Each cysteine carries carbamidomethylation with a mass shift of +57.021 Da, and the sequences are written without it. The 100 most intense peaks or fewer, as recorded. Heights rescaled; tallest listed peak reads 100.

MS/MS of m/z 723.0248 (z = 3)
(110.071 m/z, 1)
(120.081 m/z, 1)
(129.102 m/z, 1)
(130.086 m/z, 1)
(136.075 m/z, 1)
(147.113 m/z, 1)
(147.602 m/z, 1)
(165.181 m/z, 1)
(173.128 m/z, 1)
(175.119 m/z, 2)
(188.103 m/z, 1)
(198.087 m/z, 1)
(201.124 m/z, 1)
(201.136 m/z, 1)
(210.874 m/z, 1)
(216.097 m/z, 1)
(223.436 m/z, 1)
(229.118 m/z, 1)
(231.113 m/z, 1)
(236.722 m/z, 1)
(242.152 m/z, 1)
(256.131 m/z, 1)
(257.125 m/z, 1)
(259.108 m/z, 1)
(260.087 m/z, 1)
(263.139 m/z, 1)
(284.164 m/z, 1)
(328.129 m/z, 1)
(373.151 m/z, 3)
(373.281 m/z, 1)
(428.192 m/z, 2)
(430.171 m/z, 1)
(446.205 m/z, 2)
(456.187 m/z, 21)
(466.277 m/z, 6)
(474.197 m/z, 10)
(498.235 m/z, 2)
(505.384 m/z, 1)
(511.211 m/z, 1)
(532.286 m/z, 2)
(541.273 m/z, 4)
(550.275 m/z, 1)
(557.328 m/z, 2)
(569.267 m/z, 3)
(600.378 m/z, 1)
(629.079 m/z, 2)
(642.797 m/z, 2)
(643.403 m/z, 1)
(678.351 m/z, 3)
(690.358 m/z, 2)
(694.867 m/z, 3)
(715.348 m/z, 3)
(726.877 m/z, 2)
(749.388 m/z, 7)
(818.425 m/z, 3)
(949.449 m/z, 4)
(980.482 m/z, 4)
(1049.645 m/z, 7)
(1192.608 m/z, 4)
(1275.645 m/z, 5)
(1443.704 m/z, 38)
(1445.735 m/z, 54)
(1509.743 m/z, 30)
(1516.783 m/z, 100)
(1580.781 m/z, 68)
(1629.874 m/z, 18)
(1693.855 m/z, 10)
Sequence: (pyro)-QFNTIAGLM(ox)EGTARPDYKR
Probability: 0.99
Mods: cyclisation to pyroglutamate on the N-terminus and oxidation on M9
Formula: C94H147N27O30S
Error: -0.1 ppm
Matched intensity: 67%
Bonds covered: 11 of 18
Precursor neutral mass: 2166.053 Da
Order taken from the database: Q1-F2, L8-M9, G11-R14, P15-D16, Y17-K18
What each peak is: y1 = 175.119; y3 = 466.277; y5 = 678.351; y9^2 = 532.286; y10 = 1192.608; y12^2 = 726.877; y13 = 1509.743; y14 = 1580.781; y15 = 1693.855; b2 = 259.108; b3 = 373.151; b4 = 474.197; b7 = 715.348; y11-64 = 1275.645; y12-64^2 = 694.867; y14-64 = 1516.783; y15-64 = 1629.874; b4-18 = 456.187; b5-18 = 569.267; a2 = 231.113; a4 = 446.205; IAG internal = 242.152; immonium F = 120.081; immonium Y = 136.075

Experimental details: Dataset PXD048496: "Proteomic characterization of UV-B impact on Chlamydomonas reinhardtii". The sample was prepared from Chlamydomonas reinhardtii. Experimental condition: material: cells, membrane-enriched pellet; treatment: UV-B; time: 16 h; medium: High Salt Medium. Enzyme used for proteolysis: trypsin. Spectra from Q Exactive HF.